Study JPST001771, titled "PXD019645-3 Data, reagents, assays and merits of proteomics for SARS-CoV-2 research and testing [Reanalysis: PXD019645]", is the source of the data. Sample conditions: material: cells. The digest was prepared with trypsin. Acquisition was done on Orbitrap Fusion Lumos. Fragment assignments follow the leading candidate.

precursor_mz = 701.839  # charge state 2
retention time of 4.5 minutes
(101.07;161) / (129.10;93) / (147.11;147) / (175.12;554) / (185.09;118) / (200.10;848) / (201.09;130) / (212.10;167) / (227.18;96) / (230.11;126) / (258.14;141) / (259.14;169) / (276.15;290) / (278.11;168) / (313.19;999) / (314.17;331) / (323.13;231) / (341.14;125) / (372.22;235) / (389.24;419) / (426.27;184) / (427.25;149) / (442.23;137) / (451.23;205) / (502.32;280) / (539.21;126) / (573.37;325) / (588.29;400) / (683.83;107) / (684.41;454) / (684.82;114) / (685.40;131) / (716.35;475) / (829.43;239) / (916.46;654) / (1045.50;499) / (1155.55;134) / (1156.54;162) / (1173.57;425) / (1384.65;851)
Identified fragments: 175.12 y1 | 451.23 y3 | 588.29 y4 | 716.35 y5 | 829.43 y6 | 916.46 y7 | 1045.50 y8 | 1173.57 y9 | 230.11 b2 | 1155.55 y9-H2O | 1156.54 y9-NH3 | 212.10 b2-H2O | 341.14 b3-NH3 | 101.07 a1
Best hit: QTQESIQHFER
Conf.: 99%
PTMs: none
Formula: C59H91N19O21
Calculated monoisotopic mass: 1401.6637 Da
Intensity explained: 37%
Precursor neutral mass: 1401.663 Da
Residues whose order the peaks leave open: Q1-T2, F9-E10